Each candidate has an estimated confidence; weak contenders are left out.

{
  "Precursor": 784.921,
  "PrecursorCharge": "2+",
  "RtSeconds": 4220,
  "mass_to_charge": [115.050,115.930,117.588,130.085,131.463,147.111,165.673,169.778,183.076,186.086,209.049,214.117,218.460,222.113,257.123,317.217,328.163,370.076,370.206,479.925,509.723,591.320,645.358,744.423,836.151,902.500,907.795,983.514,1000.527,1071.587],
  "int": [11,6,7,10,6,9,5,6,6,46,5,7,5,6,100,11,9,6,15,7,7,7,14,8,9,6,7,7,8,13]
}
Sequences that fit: {"[Carbamyl]-AAALQAQQVAQEAVK": "90%"}
Monoisotopic mass: 1567.8318 Da
Backbone bonds with an ion: 10 of 14
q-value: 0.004
Protein: DUF4398 domain-containing protein (NITMOv2_0279, A0A0K2G6Y9)
Residues: 109-123
Precursor neutral mass: 1567.827 Da
Residues whose order the peaks leave open: A10-E12, A13-V14
Ions assigned: 147.111 -> y1; 317.217 -> y3; 645.358 -> y6; 744.423 -> y7; 1000.527 -> y9; 1071.587 -> y10; 115.050 -> b1; 186.086 -> b2; 257.123 -> b3; 370.206 -> b4; 130.085 -> y1-NH3; 983.514 -> y9-NH3; 591.320 -> y11-H2O(2+); 328.163 -> QAQ internal

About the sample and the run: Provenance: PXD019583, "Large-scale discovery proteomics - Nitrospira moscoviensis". The origin of the sample is Nitrospira moscoviensis. Conditions of this sample: run type: fraction series; strain: M-1; genome: NZ_CP011801.1; material: cells; medium: NOB mineral salts medium with nitrite; setting: membrane bioreactor, steady state; extract: soluble protein fraction, high pH reversed-phase fractionated; fraction: high pH fraction 3. enzyme=trypsin. Tandem mass spectra were obtained on Q Exactive.